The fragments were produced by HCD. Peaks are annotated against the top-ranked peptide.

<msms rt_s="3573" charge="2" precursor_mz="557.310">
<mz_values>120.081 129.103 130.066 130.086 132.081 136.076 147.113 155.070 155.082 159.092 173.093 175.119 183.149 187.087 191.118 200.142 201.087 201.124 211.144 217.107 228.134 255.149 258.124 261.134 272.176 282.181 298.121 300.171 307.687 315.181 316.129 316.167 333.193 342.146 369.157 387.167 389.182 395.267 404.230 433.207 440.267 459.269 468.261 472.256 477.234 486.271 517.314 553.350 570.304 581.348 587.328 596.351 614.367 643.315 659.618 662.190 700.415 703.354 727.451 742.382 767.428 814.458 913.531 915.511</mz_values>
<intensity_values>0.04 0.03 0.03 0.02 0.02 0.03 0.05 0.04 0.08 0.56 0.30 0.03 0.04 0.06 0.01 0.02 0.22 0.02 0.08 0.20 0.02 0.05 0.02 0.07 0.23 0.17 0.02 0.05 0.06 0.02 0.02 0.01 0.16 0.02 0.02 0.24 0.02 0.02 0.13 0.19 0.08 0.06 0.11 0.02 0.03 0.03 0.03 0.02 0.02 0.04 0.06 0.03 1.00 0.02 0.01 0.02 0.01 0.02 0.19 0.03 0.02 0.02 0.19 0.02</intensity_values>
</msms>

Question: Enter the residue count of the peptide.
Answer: The peptide has 9 residues.

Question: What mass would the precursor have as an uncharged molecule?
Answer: The calculation (m/z − 1.00728) × 2 returns 1112.605 Da.

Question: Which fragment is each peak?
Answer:
147.113 y1
333.193 y2
404.230 y3
517.314 y4
614.367 y5
307.687 y5 2+
727.451 y6
913.531 y7
201.087 b2
387.167 b3
129.103 y1-H2O
130.086 y1-NH3
315.181 y2-H2O
316.167 y2-NH3
369.157 b3-H2O
173.093 a2
183.149 IP-CO internal
211.144 IP internal
258.124 AW internal
272.176 WI-CO internal
282.181 PLA internal
298.121 EW-H2O internal
300.171 WI internal
316.129 EW internal
395.267 IPLA internal
468.261 PLAW internal
159.092 immonium W

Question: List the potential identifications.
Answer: AEWIPLAWK
Chance of being right: 0.99

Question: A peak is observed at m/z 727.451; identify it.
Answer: m/z 727.451 is identified as y6, representing the last 6 residues (IPLAWK), charge 1+.